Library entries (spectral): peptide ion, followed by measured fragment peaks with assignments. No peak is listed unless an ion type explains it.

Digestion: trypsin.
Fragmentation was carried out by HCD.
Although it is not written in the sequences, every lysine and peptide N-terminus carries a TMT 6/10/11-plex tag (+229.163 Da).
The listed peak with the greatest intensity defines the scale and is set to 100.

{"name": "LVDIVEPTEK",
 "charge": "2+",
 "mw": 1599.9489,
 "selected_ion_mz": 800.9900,
 "mz": [181.10, 185.17, 199.11, 201.12, 213.16, 229.12, 230.17, 315.26, 328.19, 343.26, 376.28, 414.33, 442.33, 487.31, 505.32, 557.36, 606.37, 642.45, 670.44, 685.42, 703.43, 741.51, 769.51, 791.98, 814.46, 832.47, 870.56, 898.55, 931.54, 1044.63, 1159.65, 1225.71, 1258.72],
 "y": [1, 1, 2, 3, 1, 5, 100, 28, 7, 49, 26, 6, 19, 2, 10, 100, 5, 4, 31, 3, 63, 4, 23, 3, 6, 16, 3, 26, 12, 11, 9, 2, 7],
 "label": ["int(PT-H2O)", "int(IV-CO)", "int(PT)", "int(DI-CO)", "int(IV)", "int(DI)", "tag ion", "a1", "int(VDI)", "b1", "y1", "a2", "b2", "y2-H2O", "y2", "b3", "y3", "a4", "b4", "y4-H2O", "y4", "a5", "b5", "prec-H2O++", "y5-H2O", "y5", "a6", "b6", "y6", "y7", "y8", "b9", "y9"]}
Estimated confidence: 0.99